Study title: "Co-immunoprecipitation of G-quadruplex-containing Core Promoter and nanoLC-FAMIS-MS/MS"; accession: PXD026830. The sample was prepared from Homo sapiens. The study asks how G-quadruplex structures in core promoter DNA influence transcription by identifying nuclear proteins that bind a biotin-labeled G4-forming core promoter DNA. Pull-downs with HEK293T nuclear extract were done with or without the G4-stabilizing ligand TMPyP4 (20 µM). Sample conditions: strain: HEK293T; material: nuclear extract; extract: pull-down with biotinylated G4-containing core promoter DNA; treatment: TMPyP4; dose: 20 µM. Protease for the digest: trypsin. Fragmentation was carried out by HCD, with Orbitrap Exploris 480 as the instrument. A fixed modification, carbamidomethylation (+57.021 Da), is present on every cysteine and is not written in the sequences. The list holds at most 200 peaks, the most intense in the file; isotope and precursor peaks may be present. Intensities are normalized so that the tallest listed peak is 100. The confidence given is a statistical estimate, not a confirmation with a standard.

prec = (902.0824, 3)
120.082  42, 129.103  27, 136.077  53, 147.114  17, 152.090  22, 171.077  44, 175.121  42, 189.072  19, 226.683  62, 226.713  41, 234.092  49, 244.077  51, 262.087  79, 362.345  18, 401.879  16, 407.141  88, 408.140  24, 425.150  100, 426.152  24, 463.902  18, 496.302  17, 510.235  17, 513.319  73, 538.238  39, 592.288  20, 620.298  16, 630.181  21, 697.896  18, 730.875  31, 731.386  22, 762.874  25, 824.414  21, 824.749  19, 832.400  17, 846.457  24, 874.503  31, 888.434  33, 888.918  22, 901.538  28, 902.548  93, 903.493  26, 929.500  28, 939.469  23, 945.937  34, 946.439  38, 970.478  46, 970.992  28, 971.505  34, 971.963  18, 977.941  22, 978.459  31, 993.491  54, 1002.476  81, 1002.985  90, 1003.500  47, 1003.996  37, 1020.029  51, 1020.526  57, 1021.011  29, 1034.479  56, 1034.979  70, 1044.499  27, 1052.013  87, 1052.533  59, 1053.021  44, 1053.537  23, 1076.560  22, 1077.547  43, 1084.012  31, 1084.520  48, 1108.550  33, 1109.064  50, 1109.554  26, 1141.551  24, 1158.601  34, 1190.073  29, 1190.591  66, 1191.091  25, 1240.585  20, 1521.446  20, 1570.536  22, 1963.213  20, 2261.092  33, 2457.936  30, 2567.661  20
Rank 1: CTYLVLDEADRM(ox)LDM(ox)GFEPQIR
Probability: 0.90
Molecular formula: C115H182N30O39S3
Bonds covered: 10 of 21
Protein: Probable ATP-dependent RNA helicase DDX17 (DDX17, Q92841)
Location: 319-340
Observed mass: 2703.225 Da
Order not fixed by the main ion series: C1-T2, D7-D10, R11-D14, G16-E18, P19-I21
Fragment assignments:
ion	m/z
immonium F	120.082
immonium Y	136.077
y1	175.121
a2	234.092
b2-H2O	244.077
b2	262.087
b3-H2O	407.141
b3	425.150
b3 M+1	426.152
y4	513.319
b4	538.238
y12-CH4SO^2+	730.875
y12^2+	762.874
y7	846.457
y16-CH4SO^2+	945.937
y16-CH4SO^2+ M+1	946.439
y16^2+	977.941
y8	993.491
y17^2+	1034.479
y17^2+ M+1	1034.979
y18^2+	1084.012
y18^2+ M+1	1084.520